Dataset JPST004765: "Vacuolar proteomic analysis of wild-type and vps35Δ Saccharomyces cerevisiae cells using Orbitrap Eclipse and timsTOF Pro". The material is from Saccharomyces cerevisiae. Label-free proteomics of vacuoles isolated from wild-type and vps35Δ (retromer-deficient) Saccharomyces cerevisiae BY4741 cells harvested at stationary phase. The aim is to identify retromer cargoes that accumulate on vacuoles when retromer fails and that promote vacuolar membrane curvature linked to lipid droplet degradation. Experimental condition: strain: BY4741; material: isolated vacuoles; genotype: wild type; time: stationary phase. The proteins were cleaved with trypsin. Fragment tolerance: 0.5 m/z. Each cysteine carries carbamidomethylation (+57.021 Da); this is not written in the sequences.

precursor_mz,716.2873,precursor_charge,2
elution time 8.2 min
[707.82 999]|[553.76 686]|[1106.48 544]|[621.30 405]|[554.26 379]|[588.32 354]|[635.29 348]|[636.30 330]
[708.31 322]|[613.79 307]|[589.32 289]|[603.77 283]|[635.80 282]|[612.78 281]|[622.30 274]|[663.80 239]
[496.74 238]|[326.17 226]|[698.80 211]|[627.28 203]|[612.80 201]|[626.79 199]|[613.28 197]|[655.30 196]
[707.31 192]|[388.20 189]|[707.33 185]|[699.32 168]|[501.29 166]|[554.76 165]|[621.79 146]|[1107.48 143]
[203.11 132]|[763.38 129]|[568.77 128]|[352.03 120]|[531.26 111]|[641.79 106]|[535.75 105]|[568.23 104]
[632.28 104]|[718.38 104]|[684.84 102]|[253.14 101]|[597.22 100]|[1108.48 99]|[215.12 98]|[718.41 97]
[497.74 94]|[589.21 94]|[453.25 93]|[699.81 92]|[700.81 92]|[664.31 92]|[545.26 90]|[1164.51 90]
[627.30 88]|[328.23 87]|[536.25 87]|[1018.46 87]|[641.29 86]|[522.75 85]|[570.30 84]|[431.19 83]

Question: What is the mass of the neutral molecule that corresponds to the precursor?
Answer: From (m/z − 1.00728) × 2 we get 1430.560 Da.

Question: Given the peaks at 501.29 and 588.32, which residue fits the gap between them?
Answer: A gap of 87.03 fits serine (S), residue mass 87.03.

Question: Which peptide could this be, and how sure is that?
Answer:
* YSHLSSSDDNYGS: 0.99

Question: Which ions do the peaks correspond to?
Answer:
ion	m/z
y(3)	326.17
b(3)	388.20
b(4)	501.29
b(10)++	553.76
b(5)-H2O	570.30
b(5)	588.32
b(5) isotope	589.21
prec-H2O++	707.31
b(10)	1106.48
b(10) isotope	1107.48
y(11)-NH3	1164.51

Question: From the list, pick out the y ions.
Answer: y3.

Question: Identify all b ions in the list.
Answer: b3, b4, b5 and b10.